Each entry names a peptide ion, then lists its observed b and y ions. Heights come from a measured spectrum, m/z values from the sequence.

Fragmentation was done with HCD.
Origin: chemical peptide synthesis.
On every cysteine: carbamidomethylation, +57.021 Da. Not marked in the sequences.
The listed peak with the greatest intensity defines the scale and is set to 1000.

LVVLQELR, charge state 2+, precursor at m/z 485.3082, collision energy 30
175.119;135 y1
213.160;498 b2
288.203;83 y2
312.228;99 b3
417.246;62 y3
545.304;279 y4
658.388;461 y5
757.457;1000 y6
856.525;112 y7

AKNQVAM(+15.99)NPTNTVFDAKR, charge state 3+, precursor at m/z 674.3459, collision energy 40
175.119;656 y1
200.139;393 b2
303.214;90 y2
314.182;130 b3
318.677;28 y5++
374.251;1000 y3
380.195;57 b7++
442.241;87 b4
489.278;251 y4
536.266;18 b10++
541.309;112 b5
574.807;49 y10++
593.288;29 b11++
612.346;93 b6
636.346;769 y5
735.415;341 y6
759.382;48 b7
836.462;270 y7
873.425;146 b8
950.505;425 y8
1051.553;152 y9
1148.606;195 y10
1262.649;33 y11

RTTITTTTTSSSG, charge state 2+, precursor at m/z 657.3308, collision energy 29
163.071;1000 y2
250.103;514 y3
258.156;20 b2
337.135;250 y4
359.204;59 b3
388.219;87 b7++
438.183;189 y5
438.743;142 b8++
472.288;509 b4
489.267;95 b9++
532.783;30 b10++
539.231;133 y6
573.336;345 b5
619.815;10 b12++
640.278;56 y7
674.383;430 b6
741.326;25 y8
775.431;682 b7
842.374;30 y9
876.479;691 b8
977.526;686 b9
1064.558;667 b10
1151.590;418 b11

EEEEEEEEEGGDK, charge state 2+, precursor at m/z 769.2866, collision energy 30
147.113;120 y1
259.092;1000 b2
376.183;615 y4
388.135;279 b3
505.225;391 y5
517.178;124 b4
634.268;332 y6
763.310;566 y7
892.353;899 y8
1021.396;794 y9
1150.438;453 y10
1279.481;469 y11

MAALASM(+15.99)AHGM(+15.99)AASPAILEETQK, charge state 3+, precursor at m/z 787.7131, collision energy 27
147.113;70 y1
203.085;584 b2
274.122;1000 b3
275.171;39 y2
376.219;93 y3
387.206;166 b4
458.243;153 b5
505.262;100 y4
514.785;270 y9++
552.735;23 b11++
558.301;30 y10++
588.254;60 b12++
623.773;21 b13++
634.304;143 y5
667.289;54 b14++
692.311;19 b7
731.366;67 y14++
747.388;217 y6
799.896;94 y15++
835.414;58 y16++
860.472;93 y7
908.932;47 y17++
931.509;74 y8
952.448;358 y18++
987.967;627 y19++
1028.562;292 y9
1044.509;331 y20++
1080.027;374 y21++
1115.594;281 y10
1186.631;46 y11
1257.668;30 y12
1333.570;53 b14
1461.725;52 y14

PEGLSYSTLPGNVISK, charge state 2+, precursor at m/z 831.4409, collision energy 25
147.113;58 y1
227.103;181 b2
234.145;186 y2
284.124;185 b3
347.229;121 y3
397.208;302 b4
446.297;35 y4
484.240;168 b5
617.362;46 y6
647.304;115 b6
714.414;1000 y7
718.393;30 y14++
734.336;68 b7
827.499;164 y8
835.383;42 b8
928.546;131 y9
948.467;236 b9
1015.578;312 y10
1045.520;39 b10
1178.642;194 y11
1216.584;41 b12
1265.674;331 y12
1315.653;69 b13
1428.737;65 b14
1435.779;129 y14

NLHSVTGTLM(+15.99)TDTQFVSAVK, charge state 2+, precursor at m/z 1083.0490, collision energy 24
147.113;32 y1
246.181;81 y2
317.218;81 y3
365.193;530 b3
404.250;327 y4
452.225;317 b4
503.319;65 y5
551.294;296 b5
650.387;90 y6
652.341;256 b6
709.363;111 b7
810.410;83 b8
831.893;74 b15++
879.493;203 y8
881.427;59 b16++
923.495;118 b9
924.943;54 b17++
960.462;161 b18++
969.485;1000 y18++
994.520;53 y9
1009.996;157 b19++
1026.027;58 y19++
1070.530;67 b10
1095.568;142 y10
1171.578;63 b11
1242.604;218 y11
1286.604;95 b12
1355.688;115 y12
1387.652;66 b13
1456.735;147 y13
1513.757;369 y14
1614.804;375 y15
1713.873;170 y16
1761.848;114 b16
1800.905;253 y17